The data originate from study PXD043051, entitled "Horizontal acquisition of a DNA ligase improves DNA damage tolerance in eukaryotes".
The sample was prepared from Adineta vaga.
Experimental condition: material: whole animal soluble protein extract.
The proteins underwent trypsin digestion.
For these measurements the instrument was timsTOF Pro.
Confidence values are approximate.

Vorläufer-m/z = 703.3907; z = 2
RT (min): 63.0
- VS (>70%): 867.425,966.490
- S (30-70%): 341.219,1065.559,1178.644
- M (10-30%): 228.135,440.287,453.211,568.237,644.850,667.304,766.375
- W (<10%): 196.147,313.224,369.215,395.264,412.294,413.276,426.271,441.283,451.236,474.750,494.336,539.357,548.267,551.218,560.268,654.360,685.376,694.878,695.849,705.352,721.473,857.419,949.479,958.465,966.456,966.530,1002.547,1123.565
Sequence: VQLVVTVVDYDR
Match confidence: very high
Modifications: none
Calculated mass: 1404.7613 Da
Precursor mass error: +4.0 ppm
Intensity explained: 81%
Bond coverage: 8 of 11
Fragment matches:
| m/z | ion |
|---|---|
| 228.135 | b2 |
| 313.224 | a3 |
| 341.219 | b3 |
| 412.294 | a4 |
| 413.276 | internal LVVT |
| 440.287 | b4 |
| 453.211 | y3 |
| 539.357 | b5 |
| 568.237 | y4 |
| 644.850 | y11-H2O++ |
| 667.304 | y5 |
| 694.878 | parent-NH3++ |
| 766.375 | y6 |
| 867.425 | y7 |
| 966.490 | y8 |
| 1065.559 | y9 |
| 1178.644 | y10 |